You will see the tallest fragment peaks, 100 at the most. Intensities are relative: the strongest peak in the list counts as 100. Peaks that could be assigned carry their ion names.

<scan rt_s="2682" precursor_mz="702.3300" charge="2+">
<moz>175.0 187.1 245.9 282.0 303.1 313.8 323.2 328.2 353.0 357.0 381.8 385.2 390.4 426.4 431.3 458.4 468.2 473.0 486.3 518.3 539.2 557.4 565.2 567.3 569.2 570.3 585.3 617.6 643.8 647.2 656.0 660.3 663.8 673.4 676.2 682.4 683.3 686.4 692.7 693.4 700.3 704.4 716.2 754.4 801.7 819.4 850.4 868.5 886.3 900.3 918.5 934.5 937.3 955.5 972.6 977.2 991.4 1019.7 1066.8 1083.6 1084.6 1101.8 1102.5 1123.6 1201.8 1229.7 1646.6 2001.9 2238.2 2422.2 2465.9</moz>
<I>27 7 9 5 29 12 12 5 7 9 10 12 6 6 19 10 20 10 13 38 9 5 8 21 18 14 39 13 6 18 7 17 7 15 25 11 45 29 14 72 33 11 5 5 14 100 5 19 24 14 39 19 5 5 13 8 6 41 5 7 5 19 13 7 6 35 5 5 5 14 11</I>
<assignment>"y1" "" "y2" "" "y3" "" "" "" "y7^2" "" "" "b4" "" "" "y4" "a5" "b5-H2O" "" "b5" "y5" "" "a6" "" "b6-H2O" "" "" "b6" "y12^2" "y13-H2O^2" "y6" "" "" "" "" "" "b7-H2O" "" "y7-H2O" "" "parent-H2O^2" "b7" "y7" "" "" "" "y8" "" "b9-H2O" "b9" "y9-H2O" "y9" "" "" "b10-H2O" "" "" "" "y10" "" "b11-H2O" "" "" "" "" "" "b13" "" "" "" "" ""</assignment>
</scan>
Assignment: VADVTVDGESQGAR, probability 99%
Formula: C56H94N18O24
Error: -16.7 ppm
Share of listed intensity explained: 63%
Bond coverage: 11 of 13
Precursor neutral mass: 1402.645 Da
Order taken from the database: V1-A2, D3-V4

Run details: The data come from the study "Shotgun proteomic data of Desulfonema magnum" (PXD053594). Derived from Desulfonema magnum str. Montpellier. Cleaved with trypsin. Instrument = Bruker Daltonics amaZon series. Expect fragment mass errors of up to 0.5 m/z.